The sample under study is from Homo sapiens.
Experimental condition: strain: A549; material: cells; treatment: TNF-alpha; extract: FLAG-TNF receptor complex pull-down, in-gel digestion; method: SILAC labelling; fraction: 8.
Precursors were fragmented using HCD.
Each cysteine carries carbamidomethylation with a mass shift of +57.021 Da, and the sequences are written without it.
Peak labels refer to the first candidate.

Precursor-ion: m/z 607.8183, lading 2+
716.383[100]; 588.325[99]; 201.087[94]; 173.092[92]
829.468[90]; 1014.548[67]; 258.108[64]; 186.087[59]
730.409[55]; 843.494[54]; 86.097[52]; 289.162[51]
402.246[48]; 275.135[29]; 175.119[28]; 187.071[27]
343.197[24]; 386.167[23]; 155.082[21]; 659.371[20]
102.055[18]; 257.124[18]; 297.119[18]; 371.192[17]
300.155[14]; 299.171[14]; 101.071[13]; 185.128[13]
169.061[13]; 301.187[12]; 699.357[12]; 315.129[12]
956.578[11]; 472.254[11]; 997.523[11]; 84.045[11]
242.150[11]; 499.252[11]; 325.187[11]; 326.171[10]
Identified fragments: 175.12: y1 | 289.16: y2 | 402.25: y3 | 588.33: y4 | 716.38: y5 | 829.47: y6 | 1014.55: y8 | 201.09: b2 | 258.11: b3 | 386.17: b4 | 499.25: b5 | 699.36: y5-17 | 997.52: y8-17 | 173.09: a2 | 169.06: int(EG-18) | 186.09: int(GQ) | 187.07: int(EG) | 242.15: int(QL) | 297.12: int(EGQ-18) | 299.17: int(GQL) | 315.13: int(EGQ) | 84.05: imm E-18 | 86.10: imm L/I | 101.07: imm Q | 102.06: imm E
Proposed peptide: AEGQLQWLNR (secure)
PTMs: none
Formula: C53H83N17O16
Calculated mass: 1213.6204 Da
Precursor error: +1.4 ppm
Matched intensity: 76%
Protein match: Tumor necrosis factor (TNF, P01375)
Residues: 98-107
Observed mass: 1213.622 Da
Stretches of unproven order: A1-E2